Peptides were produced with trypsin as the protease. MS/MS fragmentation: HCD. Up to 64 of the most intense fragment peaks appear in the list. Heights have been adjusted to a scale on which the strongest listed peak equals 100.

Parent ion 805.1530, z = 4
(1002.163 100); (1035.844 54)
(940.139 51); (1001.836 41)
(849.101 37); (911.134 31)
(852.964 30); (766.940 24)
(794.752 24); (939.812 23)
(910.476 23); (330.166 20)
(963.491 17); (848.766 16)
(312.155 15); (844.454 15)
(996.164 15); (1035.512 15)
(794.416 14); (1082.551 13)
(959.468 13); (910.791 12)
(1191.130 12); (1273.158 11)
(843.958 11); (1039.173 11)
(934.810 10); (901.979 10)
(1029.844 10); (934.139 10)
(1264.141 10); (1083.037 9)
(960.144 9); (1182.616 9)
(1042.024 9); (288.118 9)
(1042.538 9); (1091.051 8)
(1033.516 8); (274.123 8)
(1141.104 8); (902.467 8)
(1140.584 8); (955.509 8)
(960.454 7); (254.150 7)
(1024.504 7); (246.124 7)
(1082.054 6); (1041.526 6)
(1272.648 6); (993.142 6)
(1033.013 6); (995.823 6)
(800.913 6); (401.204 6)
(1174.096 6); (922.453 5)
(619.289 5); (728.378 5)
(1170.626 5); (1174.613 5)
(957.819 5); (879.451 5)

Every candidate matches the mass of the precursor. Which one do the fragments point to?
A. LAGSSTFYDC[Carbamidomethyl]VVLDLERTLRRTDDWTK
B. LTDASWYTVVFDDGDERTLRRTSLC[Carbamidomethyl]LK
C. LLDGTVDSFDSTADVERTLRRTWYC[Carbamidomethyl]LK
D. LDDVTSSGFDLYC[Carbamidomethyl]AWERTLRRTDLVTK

(B)
Count of matched b and y ions: 3 for A, 18 for B, 5 for C and 2 for D.

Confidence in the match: almost certain
Peaks accounted for:
m/z 1002.163: y_25^3 M+1
m/z 940.139: y_23^3 M+1
m/z 1001.836: y_25^3
m/z 849.101: y_21^3 M+1
m/z 911.134: y_22^3 M+1
m/z 852.964: y_14^2
m/z 766.940: y_12^2
m/z 794.752: y_20^3 M+1
m/z 939.812: y_23^3
m/z 910.476: y_15^2
m/z 330.166: b_3
m/z 963.491: y_24^3
m/z 848.766: y_21^3
m/z 312.155: b_3-18
m/z 844.454: y_14-17^2
m/z 1035.512: y_26^3
m/z 794.416: y_20^3
m/z 1082.551: y_18-17^2
m/z 959.468: y_16-17^2
m/z 910.791: y_22^3
m/z 1191.130: y_20^2
m/z 1273.158: y_21^2 M+1
m/z 843.958: y_14-18^2
m/z 901.979: y_15-17^2
m/z 1264.141: y_21-17^2
m/z 1182.616: y_20-17^2
m/z 1042.024: y_17^2 M+1
m/z 288.118: int. TDA
m/z 1091.051: y_18^2
m/z 1033.516: y_17-17^2 M+1
m/z 274.123: int. LC[Carbamidomethyl]
m/z 1140.584: y_19^2
m/z 1024.504: b_26^3
m/z 1082.054: y_18-18^2
m/z 1041.526: y_17^2
m/z 1272.648: y_21^2
m/z 1033.013: y_17-17^2
m/z 800.913: precursor-17^4
m/z 401.204: b_4